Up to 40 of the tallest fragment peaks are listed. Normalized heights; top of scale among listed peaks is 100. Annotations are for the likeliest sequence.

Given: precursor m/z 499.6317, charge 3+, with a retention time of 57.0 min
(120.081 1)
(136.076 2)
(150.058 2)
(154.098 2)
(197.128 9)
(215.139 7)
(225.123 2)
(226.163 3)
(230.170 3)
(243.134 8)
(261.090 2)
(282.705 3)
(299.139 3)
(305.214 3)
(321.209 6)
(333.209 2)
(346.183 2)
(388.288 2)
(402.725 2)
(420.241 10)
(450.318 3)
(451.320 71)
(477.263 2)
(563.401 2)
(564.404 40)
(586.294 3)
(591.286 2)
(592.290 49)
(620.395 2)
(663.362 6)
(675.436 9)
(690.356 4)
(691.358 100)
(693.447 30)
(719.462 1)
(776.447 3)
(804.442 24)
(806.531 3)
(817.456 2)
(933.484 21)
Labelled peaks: 451.320 = y1 +K[TMTpro] | 226.163 = y1^2 | 564.404 = y2 +L | 282.705 = y2^2 | 693.447 = y3 +E | 806.531 = y4 +I | 420.241 = b1 +[TMTpro]-N[Deamidated] | 477.263 = b2 +G | 592.290 = b3 +D | 691.358 = b4 +V | 804.442 = b5 +I | 933.484 = b6 +E | 675.436 = y3-H2O | 663.362 = a4 | 776.447 = a5 | 215.139 = internal IE-CO | 225.123 = internal IE-H2O | 243.134 = internal IE | 305.214 = tag ion
Possible identities:
* [TMTpro]-N[Deamidated]GDVIELK[TMTpro], very strong, 99%
PTMs: a TMTpro tag on the N-terminus, deamidation on N1 and a TMTpro tag on K8 | Molecular formula: C54[13C]14H115N11[15N]4O21 | Calculated mass: 1495.8743 Da | Precursor error: -0.7 ppm | Cleavages seen: 7 of 7 | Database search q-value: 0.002 | Organism: Mus musculus | Precursor neutral mass: 1495.873 Da | Order not shown by the fragments: none

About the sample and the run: Sampled organism(s): Mus musculus. Conditions of this sample: extract: streptavidin-enriched biotinylated proteins; fraction: fraction 3. Digested with trypsin. MS2 fragmentation method: HCD.